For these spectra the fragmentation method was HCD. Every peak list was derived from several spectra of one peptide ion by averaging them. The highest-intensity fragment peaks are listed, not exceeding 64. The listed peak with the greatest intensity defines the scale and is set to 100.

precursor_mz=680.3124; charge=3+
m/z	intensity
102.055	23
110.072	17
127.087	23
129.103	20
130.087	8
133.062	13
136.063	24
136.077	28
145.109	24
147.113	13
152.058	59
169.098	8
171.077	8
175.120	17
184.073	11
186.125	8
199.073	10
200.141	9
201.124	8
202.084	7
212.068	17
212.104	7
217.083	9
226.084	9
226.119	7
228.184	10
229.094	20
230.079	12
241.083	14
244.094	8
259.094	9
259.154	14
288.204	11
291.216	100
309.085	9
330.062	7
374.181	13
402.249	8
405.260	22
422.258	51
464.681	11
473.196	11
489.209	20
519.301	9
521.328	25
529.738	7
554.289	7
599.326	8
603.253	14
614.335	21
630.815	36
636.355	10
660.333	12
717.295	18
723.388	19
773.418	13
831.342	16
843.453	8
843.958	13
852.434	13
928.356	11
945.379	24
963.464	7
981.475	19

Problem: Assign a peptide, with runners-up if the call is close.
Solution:
1. [iTRAQ4plex]-NDDNNNNIEESDVMK[iTRAQ4plex]	near certain

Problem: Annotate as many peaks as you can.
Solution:
291.216 → y1
422.258 → y2
521.328 → y3
945.379 → b7
145.109 → cleaved tag
102.055 → imm. E
489.209 → b3
981.475 → y7
723.388 → y5
717.295 → b5
831.342 → b6
603.253 → b4
259.154 → b1
852.434 → y6
374.181 → b2
928.356 → b7-NH3
636.355 → y4
963.464 → y7-H2O